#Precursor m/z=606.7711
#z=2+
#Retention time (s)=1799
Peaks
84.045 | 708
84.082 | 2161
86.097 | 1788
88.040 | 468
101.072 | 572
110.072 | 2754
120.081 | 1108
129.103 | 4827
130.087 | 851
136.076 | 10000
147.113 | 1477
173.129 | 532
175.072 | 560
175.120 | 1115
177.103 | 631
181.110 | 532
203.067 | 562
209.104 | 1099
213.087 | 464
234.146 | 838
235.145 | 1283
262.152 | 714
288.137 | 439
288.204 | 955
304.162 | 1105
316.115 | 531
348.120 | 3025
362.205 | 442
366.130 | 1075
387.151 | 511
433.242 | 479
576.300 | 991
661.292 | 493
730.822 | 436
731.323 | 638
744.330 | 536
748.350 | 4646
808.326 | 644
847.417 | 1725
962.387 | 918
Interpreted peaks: y1 +R (175.120); y2 +E (304.162); y5 +NEN (661.292); y6 +M[+15.9949] (808.326); y6-CH4SO (744.330); b3-H2O (288.137); a2 (177.103); Imm-E-H2O (84.045); Imm-F (120.081)
Suggested sequence: GFTVM[+15.9949]NENER
Confidence: highly likely
Modifications: oxidation on M5
Backbone bonds with an ion: 4 of 9
Taxon: Homo sapiens
Precursor neutral mass: 1211.528 Da
Residues the ladder does not order: G1-V4, N6-N8

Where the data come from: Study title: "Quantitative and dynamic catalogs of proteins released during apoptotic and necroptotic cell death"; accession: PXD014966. Sample organism: Homo sapiens. Conditions of this sample: time: 7 h; method: label-free. The proteins had been digested by trypsin. How were the ions fragmented? By HCD.